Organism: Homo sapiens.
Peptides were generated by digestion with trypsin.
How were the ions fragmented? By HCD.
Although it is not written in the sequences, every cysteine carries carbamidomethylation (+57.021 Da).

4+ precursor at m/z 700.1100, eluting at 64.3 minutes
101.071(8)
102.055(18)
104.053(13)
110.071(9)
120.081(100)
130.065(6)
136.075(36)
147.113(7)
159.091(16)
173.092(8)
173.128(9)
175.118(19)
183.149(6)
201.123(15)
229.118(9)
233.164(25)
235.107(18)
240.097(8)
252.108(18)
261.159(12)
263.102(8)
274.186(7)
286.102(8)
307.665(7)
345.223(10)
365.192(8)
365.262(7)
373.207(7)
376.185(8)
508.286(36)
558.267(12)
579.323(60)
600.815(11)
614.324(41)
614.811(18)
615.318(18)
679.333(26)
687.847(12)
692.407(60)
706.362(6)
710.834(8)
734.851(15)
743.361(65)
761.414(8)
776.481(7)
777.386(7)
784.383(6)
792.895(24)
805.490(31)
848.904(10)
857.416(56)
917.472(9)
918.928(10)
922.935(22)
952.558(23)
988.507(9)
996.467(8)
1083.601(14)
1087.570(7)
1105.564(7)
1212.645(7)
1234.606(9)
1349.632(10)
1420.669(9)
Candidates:
  NHLNQVGHTGGLEQVEMFLLAYAVR picked at isotope +1 - 90%
Chemical formula: C124H194N36O36S; Calculated mass: 2795.4177 Da; Intensity explained: 76%; Source protein: Ubiquitin thioesterase otulin (OTULIN, Q96BN8); Protein positions: 275-299
Fragment ions:
mz,ion
175.118,y_1
274.186,y_2
345.223,y_3
508.286,y_4
579.323,y_5
692.407,y_6
805.490,y_7
952.558,y_8
1083.601,y_9
1212.645,y_10
252.108,b_2
365.192,b_3
706.362,b_6
558.267,b_11 2+
614.811,b_12 2+
679.333,b_13 2+
743.361,b_14 2+
792.895,b_15 2+
857.416,b_16 2+
922.935,b_17 2+
996.467,b_18 2+
734.851,b_14-NH3 2+
784.383,b_15-NH3 2+
848.904,b_16-NH3 2+
201.123,VE-CO internal
229.118,VE internal
233.164,FL-CO internal
235.107,AY internal
261.159,FL internal
101.071,imm. Q
102.055,imm. E
104.053,imm. M
110.071,imm. H
120.081,imm. F
136.075,imm. Y
615.318,b_12 2+ isotope